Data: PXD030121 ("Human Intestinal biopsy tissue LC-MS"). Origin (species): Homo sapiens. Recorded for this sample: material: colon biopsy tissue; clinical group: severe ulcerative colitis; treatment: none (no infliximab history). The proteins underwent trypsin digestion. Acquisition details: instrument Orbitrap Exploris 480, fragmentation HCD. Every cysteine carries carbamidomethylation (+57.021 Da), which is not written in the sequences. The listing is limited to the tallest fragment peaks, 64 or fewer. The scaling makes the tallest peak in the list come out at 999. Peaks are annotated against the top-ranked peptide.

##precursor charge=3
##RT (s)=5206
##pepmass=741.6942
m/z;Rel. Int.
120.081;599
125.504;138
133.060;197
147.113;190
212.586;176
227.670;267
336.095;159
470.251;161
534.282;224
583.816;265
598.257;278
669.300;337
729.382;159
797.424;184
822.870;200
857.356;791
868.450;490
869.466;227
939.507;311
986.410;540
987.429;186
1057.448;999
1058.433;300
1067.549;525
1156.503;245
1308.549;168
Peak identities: 598.257 y4, 669.300 y5, 797.424 b7, 857.356 y7, 868.450 b8, 939.507 b9, 986.410 y8, 1057.448 y9, 1067.549 b10, 1156.503 y10
Peptide candidates:
- LPQLVDMAAQVAEGMAYMER 90%
Modifications: none
Calculated monoisotopic mass: 2222.0534 Da
Error: +3.3 ppm
Intensity explained: 57%
Organism: Homo sapiens